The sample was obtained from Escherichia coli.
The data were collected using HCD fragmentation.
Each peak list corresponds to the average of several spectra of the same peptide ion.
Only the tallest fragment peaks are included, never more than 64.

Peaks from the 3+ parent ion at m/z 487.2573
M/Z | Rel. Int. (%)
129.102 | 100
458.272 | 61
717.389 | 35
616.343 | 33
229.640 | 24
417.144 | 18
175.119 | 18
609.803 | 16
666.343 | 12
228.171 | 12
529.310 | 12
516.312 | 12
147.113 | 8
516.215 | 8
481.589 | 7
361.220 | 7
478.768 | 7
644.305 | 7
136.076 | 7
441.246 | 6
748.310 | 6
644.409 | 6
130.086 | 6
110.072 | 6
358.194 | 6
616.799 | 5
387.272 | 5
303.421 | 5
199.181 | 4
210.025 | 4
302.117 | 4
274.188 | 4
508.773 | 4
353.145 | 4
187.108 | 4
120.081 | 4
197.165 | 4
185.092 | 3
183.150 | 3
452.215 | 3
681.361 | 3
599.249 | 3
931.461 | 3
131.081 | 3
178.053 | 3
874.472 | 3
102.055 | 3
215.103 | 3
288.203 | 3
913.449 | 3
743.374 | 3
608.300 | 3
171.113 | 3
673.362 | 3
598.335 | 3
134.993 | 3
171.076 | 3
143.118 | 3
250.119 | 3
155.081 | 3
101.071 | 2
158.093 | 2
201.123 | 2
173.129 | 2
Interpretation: VKPGM[Oxidation]DVTSAPSVR
Posterior probability: 99%
Mods: oxidation on M5 | Calculated monoisotopic mass: 1458.7501 Da | Matched intensity: 50%
Peak labels: 155.081 [internal-PG], 158.093 [y(1)-NH3], 173.129 [internal-VT-CO], 175.119 [y(1)], 185.092 [internal-PS], 187.108 [internal-SV], 201.123 [internal-VT], 215.103 [internal-DV], 228.171 [b(2)], 229.640 [y(4) 2+], 274.188 [y(2)], 302.117 [internal-PGM[Oxidation]], 361.220 [y(3)], 417.144 [internal-PGM[Oxidation]D], 441.246 [y(4)-NH3], 458.272 [y(4)], 516.215 [internal-PGM[Oxidation]DV], 529.310 [y(5)], 598.335 [y(6)-H2O], 616.343 [y(6)], 616.799 [y(12) 2+], 644.305 [b(6)], 717.389 [y(7)], 743.374 [b(7)], 913.449 [b(9)-H2O], 931.461 [b(9)]